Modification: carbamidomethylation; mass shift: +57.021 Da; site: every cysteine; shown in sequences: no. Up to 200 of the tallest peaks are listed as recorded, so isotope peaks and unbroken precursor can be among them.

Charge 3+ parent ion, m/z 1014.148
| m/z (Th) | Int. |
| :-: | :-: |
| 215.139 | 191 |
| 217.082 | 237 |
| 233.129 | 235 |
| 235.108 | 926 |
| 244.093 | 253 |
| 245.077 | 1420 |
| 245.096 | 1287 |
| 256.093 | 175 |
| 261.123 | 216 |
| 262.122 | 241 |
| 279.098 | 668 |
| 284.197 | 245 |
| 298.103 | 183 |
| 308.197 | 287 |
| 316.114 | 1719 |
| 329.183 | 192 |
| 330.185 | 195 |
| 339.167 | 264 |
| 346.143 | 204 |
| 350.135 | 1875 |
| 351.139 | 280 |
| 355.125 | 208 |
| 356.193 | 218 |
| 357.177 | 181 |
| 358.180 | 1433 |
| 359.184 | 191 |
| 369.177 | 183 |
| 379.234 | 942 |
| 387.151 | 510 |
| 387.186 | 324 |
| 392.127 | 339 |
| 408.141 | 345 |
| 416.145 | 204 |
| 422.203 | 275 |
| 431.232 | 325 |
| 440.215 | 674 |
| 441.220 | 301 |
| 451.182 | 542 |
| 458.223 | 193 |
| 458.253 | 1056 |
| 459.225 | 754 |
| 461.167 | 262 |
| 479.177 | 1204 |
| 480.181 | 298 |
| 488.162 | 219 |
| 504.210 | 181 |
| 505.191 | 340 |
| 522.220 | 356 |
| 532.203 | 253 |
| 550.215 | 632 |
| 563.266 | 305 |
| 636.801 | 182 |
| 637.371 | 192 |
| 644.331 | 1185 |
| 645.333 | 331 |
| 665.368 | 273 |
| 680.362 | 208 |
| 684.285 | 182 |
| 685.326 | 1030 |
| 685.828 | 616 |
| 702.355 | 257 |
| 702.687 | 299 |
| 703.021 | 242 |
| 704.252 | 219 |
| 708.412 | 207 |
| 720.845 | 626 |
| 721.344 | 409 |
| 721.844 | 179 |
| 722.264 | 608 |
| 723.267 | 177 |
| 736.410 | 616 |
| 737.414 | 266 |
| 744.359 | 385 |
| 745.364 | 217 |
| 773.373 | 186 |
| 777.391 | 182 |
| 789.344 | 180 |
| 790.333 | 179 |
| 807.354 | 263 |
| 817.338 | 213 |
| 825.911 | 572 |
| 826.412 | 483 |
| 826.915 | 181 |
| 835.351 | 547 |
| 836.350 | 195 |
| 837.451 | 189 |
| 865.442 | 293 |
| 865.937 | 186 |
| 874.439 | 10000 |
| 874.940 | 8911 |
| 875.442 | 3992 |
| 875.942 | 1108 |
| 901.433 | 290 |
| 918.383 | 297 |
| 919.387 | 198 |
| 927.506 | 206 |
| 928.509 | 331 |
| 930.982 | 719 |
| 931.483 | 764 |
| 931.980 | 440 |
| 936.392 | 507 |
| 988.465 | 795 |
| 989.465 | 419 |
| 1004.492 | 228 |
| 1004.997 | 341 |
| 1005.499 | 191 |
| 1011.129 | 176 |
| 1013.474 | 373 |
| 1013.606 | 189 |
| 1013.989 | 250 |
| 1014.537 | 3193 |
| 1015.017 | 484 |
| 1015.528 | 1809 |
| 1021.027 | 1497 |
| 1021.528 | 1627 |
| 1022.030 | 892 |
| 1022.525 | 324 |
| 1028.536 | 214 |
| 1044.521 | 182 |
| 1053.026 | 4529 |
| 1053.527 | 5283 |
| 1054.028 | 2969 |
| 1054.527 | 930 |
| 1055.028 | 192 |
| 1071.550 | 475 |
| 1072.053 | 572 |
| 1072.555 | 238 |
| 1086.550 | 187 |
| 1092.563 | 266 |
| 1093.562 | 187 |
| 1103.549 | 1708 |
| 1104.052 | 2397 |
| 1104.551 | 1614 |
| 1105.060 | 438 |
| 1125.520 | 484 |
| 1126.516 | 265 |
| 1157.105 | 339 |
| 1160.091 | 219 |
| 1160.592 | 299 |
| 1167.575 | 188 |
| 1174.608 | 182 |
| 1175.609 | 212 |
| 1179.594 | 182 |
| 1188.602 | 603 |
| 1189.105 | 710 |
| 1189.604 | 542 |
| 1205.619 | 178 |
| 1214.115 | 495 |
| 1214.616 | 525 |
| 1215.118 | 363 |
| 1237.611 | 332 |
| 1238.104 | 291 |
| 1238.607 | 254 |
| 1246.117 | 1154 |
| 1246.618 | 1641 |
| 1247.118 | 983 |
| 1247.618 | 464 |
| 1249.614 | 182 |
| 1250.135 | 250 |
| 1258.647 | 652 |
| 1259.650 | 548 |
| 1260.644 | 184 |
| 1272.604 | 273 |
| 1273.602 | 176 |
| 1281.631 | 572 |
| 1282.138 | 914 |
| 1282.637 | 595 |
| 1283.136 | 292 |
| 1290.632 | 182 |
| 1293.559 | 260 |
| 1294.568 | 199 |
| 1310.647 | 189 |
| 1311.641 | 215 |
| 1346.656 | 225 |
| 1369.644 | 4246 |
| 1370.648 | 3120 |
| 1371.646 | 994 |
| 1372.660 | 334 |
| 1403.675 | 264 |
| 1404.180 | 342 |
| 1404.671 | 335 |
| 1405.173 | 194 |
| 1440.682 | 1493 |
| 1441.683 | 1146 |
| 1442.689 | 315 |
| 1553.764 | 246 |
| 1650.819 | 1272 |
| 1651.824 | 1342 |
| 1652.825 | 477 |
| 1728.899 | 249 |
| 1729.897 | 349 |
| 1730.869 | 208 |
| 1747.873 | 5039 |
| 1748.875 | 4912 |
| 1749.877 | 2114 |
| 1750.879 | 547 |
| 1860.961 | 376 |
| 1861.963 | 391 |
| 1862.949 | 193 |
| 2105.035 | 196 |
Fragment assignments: y14 2+ (874.439) | y14 2+ 13C (874.940) | y17 2+ 13C (1053.527) | y14 (1747.873) | y14 13C (1748.875) | y17 2+ (1053.026) | y10 (1369.644) | y14 2+ 13C2 (875.442) | y10 13C (1370.648) | y17 2+ 13C2 (1054.028) | y18 2+ 13C (1104.052) | y14 13C2 (1749.877) | b3 (350.135) | int DEA (316.114) | y18 2+ (1103.549) | y21 2+ 13C (1246.618) | y17-CH4SO 2+ 13C (1021.528) | y18 2+ 13C2 (1104.551) | y17-CH4SO 2+ (1021.027) | y11 (1440.682) | int PM[Oxidation]L (358.180) | int DE (245.077) | y13 13C (1651.824) | int PM[Oxidation] (245.096) | y13 (1650.819) | b4 (479.177) | y4 (644.331) | y21 2+ (1246.117) | y11 13C (1441.683) | y14 2+ 13C3 (875.942) | y3 (458.253) | y10 2+ (685.326) | y10 13C2 (1371.646) | y21 2+ 13C2 (1247.118) | int PPLA (379.234) | y17 2+ 13C3 (1054.527) | b2 (235.108) | y22 2+ 13C (1282.138) | y17-CH4SO 2+ 13C2 (1022.030) | y7 (988.465) | y15 2+ 13C (931.483) | int ITPM[Oxidation] (459.225) | y15 2+ (930.982) | y20 2+ 13C (1189.105) | int YD (279.098) | b5 (550.215) | y11 2+ (720.845) | y10 2+ 13C (685.828) | b7 (722.264) | y20 2+ (1188.602) | y22 2+ 13C2 (1282.637) | y13 2+ (825.911) | y18-CH4SO 2+ 13C (1072.053) | y22 2+ (1281.631) | b8 (835.351) | y14 13C3 (1750.879) | y20 2+ 13C2 (1189.604) | a4 (451.182) | y21-CH4SO 2+ 13C (1214.616) | b9 (936.392) | y21-CH4SO 2+ (1214.115) | y8 (1125.520) | y13 2+ 13C (826.412) | y13 13C2 (1652.825) | y18-CH4SO 2+ (1071.550) | y21 2+ 13C3 (1247.618) | y15 2+ 13C2 (931.980) | y18 2+ 13C3 (1105.060) | y7 13C (989.465) | y11 2+ 13C (721.344) | y15 13C (1861.963) | y15 (1860.961) | y21-CH4SO 2+ 13C2 (1215.118) | a5 (522.220) | int YDE (408.141) | y24 2+ 13C (1404.180) | y16 2+ 13C (1004.997) | y24 2+ 13C2 (1404.671) | y10 13C3 (1372.660) | y21-NH3 2+ (1237.611) | y4 13C (645.333) | y5 2+ (387.186) | y17-CH4SO 2+ 13C3 (1022.525) | y11 13C2 (1442.689) | y8 2+ (563.266) | y19 2+ 13C (1160.592) | b4 13C (480.181) | b9-H2O (918.383) | y14-H2O 2+ (865.442) | y22 2+ 13C3 (1283.136) | y21-NH3 2+ 13C (1238.104) | y6 (901.433) | int LPP (308.197) | b3 13C (351.139) | int PM[Oxidation]LPPL (665.368) | y8 13C (1126.516) | y24 2+ (1403.675) | a8 (807.354) | b4-H2O (461.167) | b12 (1293.559) | y21-NH3 2+ 13C2 (1238.607) | int AN[Deamidated]G (244.093) | b5-H2O (532.203) | y12 (1553.764) | y18-CH4SO 2+ 13C2 (1072.555) | int DE-CO (217.082) | y16 2+ (1004.492) | b7-H2O (704.252) | y19 2+ (1160.091) | b8-H2O (817.338) | int TPM[Oxidation] (346.143) | b12 13C (1294.568) | b9-H2O 13C (919.387) | y17 (2105.035) | b8 13C (836.350) | y24 2+ 13C3 (1405.173) | int PM[Oxidation]L 13C (359.184) | int IT (215.139) | y16 2+ 13C2 (1005.499) | y14-H2O 2+ 13C (865.937) | y5 (773.373) | int DEA-H2O (298.103) | y9 2+ (636.801) | y20-H2O 2+ (1179.594) | y12 2+ (777.391) | y17-NH3 2+ (1044.521) | y13 2+ 13C2 (826.915) | int AN[Deamidated]GI (357.177) | y11 2+ 13C2 (721.844) | b7 13C (723.267)
Call: AYDEAN[Deamidated]GITPM[Oxidation]LPPLAPFHSQEWPWR 0.99
Formula: C141H198N34O40S; Monoisotopic mass: 3039.4225 Da; Matched intensity: 85%; Backbone bonds with an ion: 22 of 25; Protein's organism: Synechocystis sp.

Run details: Organism(s): Synechocystis sp. PCC 6803 substr. GT-I. Recorded for this sample: strain: PCC 6803 substrain GT-I; material: cells; medium: BG-11; setting: turbidostat photobioreactor, artificial day-night light regime, 7% CO2. Digestion protease: trypsin. Fragmentation by HCD; spectra measured on Q Exactive HF.